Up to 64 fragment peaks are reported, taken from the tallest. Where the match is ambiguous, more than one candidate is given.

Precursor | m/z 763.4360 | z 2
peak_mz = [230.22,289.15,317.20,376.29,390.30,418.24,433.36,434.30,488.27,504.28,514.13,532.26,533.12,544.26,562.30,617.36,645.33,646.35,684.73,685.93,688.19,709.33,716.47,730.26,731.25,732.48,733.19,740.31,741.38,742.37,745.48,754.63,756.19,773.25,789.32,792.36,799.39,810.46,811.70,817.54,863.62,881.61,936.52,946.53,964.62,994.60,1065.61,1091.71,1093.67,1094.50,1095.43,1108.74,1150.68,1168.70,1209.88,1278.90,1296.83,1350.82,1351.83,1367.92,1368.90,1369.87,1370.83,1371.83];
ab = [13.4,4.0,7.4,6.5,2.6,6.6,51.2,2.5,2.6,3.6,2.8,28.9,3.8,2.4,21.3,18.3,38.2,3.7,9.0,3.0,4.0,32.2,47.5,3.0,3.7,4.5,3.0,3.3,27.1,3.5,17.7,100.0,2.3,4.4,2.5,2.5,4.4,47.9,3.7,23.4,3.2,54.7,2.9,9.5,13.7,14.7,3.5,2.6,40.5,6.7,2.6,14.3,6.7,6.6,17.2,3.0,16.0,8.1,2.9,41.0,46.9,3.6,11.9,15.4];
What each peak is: 289.15 [a1], 317.20 [b1], 376.29 [y1], 390.30 [a2], 418.24 [b2], 433.36 [y2], 434.30 [y2 M+1], 504.28 [a3], 532.26 [b3], 533.12 [b3 M+1], 544.26 [y3-H2O], 562.30 [y3], 617.36 [a4], 645.33 [b4], 646.35 [b4 M+1], 709.33 [y4], 716.47 [b5], 754.63 [precursor-H2O^2], 792.36 [y5-H2O], 799.39 [b6-H2O], 810.46 [y5], 817.54 [b6], 863.62 [y6-H2O], 881.61 [y6], 936.52 [a7], 946.53 [b7-H2O], 964.62 [b7], 994.60 [y7], 1065.61 [a8], 1091.71 [y8-NH3], 1093.67 [b8], 1094.50 [b8 M+1], 1108.74 [y8], 1150.68 [b9], 1209.88 [y9]
Rank 1: (tmt)-STNLATFEGK(tmt)
Confidence: 0.99
Modified residues: a TMT 6/10/11-plex tag on the N-terminus and a TMT 6/10/11-plex tag on K10; Explained intensity: 70%; Backbone bonds with an ion: 9 of 9; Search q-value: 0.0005; Organism: Paratrimastix pyriformis; Precursor neutral mass: 1524.857 Da

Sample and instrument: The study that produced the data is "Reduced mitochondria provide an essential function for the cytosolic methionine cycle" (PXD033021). The sample is from Paratrimastix pyriformis. Protein digestion was performed with trypsin. Acquisition details: instrument Orbitrap Fusion, fragmentation CID. Fragments were measured at unit resolution, so match them within 0.5 m/z.